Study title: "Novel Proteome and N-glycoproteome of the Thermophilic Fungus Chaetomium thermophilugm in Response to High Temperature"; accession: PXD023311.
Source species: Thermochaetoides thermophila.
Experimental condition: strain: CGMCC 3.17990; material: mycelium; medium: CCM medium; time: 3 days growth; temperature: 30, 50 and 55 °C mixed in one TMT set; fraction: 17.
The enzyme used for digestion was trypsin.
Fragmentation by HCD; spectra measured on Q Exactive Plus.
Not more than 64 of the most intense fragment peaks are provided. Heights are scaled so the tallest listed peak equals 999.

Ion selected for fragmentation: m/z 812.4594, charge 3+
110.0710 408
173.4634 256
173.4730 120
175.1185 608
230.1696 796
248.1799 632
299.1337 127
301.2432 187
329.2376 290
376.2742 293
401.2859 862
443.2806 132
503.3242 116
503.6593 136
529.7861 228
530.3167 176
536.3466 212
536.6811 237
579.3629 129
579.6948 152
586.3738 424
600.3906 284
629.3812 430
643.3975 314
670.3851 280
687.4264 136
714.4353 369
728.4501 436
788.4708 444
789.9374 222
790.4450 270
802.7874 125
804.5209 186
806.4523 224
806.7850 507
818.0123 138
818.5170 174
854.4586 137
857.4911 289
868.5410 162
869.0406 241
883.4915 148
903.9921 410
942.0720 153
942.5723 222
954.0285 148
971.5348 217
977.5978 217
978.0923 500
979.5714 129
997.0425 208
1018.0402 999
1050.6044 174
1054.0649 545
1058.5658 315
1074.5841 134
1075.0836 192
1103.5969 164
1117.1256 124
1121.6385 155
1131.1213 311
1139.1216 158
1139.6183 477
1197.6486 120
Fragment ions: y1 +R 175.1185 | y3 +LI 401.2859 | y6 +PGD 670.3851 | y16++ 789.9374 | y17++ +E 854.4586 | y18++ +V 903.9921 | y20++ +SV 997.0425 | y21++ +N 1054.0649 | b1 +[+229.1629]-V 329.2376 | b2 +N 443.2806 | b3 +S 530.3167 | b4 +V 629.3812 | b5 +V 728.4501 | b6 +E 857.4911 | b7 +N 971.5348 | b8 +S 1058.5658 | b16++ 883.4915 | b19++ +PGD 1018.0402 | b20++ +L 1074.5841 | b21++ +I 1131.1213 | y9-NH3 979.5714 | y10-NH3 1050.6044 | y11-NH3 1121.6385 | a1 301.2432 | prec-H2O+++ 806.4523 | prec-NH3+++ 806.7850 | int(NSP) 299.1337 | cleaved tag 230.1696 | y16++ isotope 790.4450 | b20++ isotope 1075.0836
Hits: {"[+229.1629]-VNSVVENSPAAAAGLRPGDLIR": "99%"}
PTMs: a TMT 6/10/11-plex tag on the N-terminus
Formula: C102[13C]4H180N31[15N]O33
Monoisotopic mass: 2434.3495 Da
Mass error: +2.8 ppm
Intensity explained: 55%
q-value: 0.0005
Protein: Probable 26S proteasome regulatory subunit p27 (CTHT_0053980, G0SBL2)
Position in protein: 152-173
Order not fixed by the main ion series: P9-R16, P17-D19